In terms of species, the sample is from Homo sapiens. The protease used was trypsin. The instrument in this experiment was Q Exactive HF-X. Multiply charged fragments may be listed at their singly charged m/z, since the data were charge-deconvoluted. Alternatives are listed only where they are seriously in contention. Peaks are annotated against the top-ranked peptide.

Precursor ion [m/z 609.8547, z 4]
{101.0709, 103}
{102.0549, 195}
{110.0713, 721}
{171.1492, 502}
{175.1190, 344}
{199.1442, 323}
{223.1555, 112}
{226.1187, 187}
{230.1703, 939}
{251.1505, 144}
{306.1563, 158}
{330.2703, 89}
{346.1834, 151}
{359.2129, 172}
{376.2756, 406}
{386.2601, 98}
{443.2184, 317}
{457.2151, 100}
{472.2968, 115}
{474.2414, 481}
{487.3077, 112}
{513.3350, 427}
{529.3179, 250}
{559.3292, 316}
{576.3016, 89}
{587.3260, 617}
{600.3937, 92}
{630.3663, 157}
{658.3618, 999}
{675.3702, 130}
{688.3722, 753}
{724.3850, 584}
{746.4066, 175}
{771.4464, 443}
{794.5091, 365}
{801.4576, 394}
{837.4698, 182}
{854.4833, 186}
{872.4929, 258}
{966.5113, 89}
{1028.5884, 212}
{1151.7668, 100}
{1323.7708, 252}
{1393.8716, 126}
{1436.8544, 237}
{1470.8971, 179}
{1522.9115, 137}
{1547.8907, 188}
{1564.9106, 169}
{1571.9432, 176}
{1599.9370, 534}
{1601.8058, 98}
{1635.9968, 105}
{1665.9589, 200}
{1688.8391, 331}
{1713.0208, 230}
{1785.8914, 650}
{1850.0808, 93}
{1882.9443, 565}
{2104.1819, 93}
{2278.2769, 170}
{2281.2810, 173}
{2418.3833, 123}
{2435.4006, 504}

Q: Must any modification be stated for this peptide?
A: Affirmative: a TMT 6/10/11-plex tag on the N-terminus and a TMT 6/10/11-plex tag on K9.

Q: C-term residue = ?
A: R, that is, arginine.

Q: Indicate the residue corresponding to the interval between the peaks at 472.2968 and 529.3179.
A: Here the gap is 57.0211, a match for glycine (G) with its residue mass of 57.0215.

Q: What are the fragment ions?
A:
y1: 175.12
y3: 346.18
y4: 474.24
y5: 587.33
y6: 724.39
y7: 837.47
y8: 966.51
y9: 1323.77
y10: 1436.85
y11: 1564.91
y12: 1665.96
b1: 359.21
b2: 472.30
b3: 529.32
b4: 658.36
b5: 771.45
b6: 872.49
b9: 1470.90
b10: 1599.94
b11: 1713.02
b12: 1850.08
y4-17: 457.22
y11-17: 1547.89
b6-18: 854.48
a4: 630.37
a10: 1571.94
int. LH-28: 223.16
int. LH: 251.15
int. K[TMT6plex]E: 487.31
int. LK[TMT6plex]E: 600.39
immonium Q: 101.07
immonium E: 102.05
immonium H: 110.07
whole tag: 230.17

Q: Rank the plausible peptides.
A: [TMT6plex]-EIGELTQLK[TMT6plex]ELHIQGNR
Chance of being right: 99%